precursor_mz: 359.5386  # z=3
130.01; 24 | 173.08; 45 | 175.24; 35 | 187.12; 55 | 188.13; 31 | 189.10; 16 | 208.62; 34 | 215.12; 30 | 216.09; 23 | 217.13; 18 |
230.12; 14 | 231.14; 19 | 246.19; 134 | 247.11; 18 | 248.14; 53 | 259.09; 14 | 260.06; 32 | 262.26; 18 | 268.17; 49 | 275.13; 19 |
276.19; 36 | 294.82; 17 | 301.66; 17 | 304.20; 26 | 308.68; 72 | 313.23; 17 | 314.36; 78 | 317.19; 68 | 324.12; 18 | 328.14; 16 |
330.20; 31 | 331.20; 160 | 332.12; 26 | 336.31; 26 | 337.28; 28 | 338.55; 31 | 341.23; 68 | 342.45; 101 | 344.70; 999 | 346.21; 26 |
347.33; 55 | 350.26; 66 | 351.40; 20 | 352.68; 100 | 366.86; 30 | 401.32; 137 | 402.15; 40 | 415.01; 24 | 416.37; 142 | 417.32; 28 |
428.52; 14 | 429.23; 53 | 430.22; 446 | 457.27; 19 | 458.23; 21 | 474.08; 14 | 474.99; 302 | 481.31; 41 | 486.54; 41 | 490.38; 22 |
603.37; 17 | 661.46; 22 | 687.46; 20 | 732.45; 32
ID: (+57.02)-AFKAWAVAR
Confidence: fair, 70%
Runners-up: none
Interpreted peaks: 474.99 [y8++], 331.20 [b5++], 416.37 [y4 or b7++], 401.32 [y7++], 246.19 [y2], 248.14 [a2], 276.19 [b2], 175.24 [y1], 732.45 [b6], 366.86 [b6++], 337.28 [y6++], 661.46 [b5]

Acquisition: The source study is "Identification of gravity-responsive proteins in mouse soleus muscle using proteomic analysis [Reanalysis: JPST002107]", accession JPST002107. Sample from Mus musculus. The peptides result from digestion with trypsin. Setup: LTQ Orbitrap Elite, CID. Fragment m/z values are accurate only to about 0.5.